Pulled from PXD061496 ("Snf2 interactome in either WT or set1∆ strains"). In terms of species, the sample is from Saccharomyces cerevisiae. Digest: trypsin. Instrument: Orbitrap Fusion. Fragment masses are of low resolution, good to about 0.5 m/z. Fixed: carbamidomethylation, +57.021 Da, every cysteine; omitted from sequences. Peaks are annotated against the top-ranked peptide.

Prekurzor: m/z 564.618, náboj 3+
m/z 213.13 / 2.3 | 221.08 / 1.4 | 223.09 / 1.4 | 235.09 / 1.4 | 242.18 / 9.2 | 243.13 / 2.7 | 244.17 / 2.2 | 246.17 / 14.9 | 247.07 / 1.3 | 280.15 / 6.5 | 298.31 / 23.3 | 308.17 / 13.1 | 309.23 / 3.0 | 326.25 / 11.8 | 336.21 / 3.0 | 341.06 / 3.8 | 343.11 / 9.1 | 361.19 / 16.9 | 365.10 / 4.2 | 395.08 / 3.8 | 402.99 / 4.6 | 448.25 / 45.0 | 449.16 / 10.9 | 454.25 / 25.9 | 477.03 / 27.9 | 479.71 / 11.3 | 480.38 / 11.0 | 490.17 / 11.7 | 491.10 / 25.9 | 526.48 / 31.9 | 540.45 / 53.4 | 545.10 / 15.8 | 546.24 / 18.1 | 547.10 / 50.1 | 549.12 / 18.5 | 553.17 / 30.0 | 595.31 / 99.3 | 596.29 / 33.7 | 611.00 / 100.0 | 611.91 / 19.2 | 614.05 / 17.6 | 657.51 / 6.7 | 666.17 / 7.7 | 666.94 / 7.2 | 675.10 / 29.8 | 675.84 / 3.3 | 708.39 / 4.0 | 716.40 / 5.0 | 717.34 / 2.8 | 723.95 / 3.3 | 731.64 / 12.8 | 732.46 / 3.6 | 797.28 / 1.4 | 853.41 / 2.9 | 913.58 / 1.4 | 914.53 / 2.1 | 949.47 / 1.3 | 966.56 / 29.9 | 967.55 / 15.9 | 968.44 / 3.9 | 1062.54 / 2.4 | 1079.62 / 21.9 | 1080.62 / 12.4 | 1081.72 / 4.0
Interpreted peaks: y2+ = 246.17; y3+ = 361.19; y4+ = 448.25; y5+ = 595.31; y5++ = 298.31; y6+ = 708.39; y8++ = 479.71; y9++ = 553.17; y10++ = 611.00; y11++ = 675.10; y12++ = 731.64; b9++ = 549.12; b12++ = 723.95; y3-H2O+ = 343.11; b2-H2O+ = 213.13; b3-H2O+ = 326.25; b4-H2O+ = 454.25; b6-H2O+ = 716.40; b7-H2O+ = 853.41; b8-H2O+ = 966.56; b9-H2O+ = 1079.62; b9-H2O++ = 540.45; b10-H2O++ = 614.05; b11-H2O++ = 657.51; y4+ M+1 = 449.16; y5+ M+1 = 596.29; b8-H2O+ M+1 = 967.55; b9-H2O+ M+1 = 1080.62
Peptide call: ETLQDFHLIFSN[Deamidated]AR [98%]
Chemical formula: C76H114N20O24
Monoisotopic mass: 1690.8315 Da
Explained intensity: 68%
Backbone bonds with an ion: 10 of 13
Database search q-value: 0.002
From protein: Transcription regulatory protein SNF2 (SNF2, P22082)
Protein positions: 1615-1628
Order not fixed by the main ion series: E1-T2, H7-L8, A13-R14